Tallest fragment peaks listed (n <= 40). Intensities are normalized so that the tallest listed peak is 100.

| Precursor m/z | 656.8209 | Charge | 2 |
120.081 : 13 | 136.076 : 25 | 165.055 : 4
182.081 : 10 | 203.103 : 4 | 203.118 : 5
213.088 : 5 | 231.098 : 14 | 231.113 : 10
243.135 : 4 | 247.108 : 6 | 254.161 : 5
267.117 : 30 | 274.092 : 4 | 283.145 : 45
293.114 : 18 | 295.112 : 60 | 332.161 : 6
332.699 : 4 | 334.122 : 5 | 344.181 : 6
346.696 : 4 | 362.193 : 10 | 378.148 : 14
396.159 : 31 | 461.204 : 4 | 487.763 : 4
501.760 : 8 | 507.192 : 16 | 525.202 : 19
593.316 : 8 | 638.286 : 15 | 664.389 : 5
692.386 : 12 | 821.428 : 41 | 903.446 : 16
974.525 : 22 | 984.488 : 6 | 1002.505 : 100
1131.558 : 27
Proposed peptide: FYPRPQNVEY (strong)
Molecular formula: C62H85N15O17
Monoisotopic mass: 1311.6248 Da
Precursor error: +1.9 ppm
Matched intensity: 48%
Backbone bonds with an ion: 3 of 9
Protein: Epithelial sodium channel subunit alpha (SCNN1A, P37088)
Organism: Homo sapiens
Observed mass: 1311.627 Da
Peaks accounted for:
| m/z | ion |
|---|---|
| 120.081 | imm F |
| 136.076 | imm Y |
| 182.081 | y1 |
| 254.161 | internal PR |
| 283.145 | a2 |
| 293.114 | y2-H2O |
| 501.760 | b8²⁺ |
| 593.316 | internal PRPQN |
| 692.386 | internal PRPQNV |
| 903.446 | b7 |
| 974.525 | a8 |
| 1002.505 | b8 |
| 1131.558 | b9 |

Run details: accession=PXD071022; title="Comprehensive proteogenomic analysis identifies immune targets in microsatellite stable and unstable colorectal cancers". Species: Homo sapiens. The sample: material: primary tumor tissue (colon); clinical group: colorectal adenocarcinoma; extract: HLA class I peptides (W6/32 immunoprecipitation). No digest: the peptides were measured without adding a protease. Spectra were acquired on Orbitrap Ascend.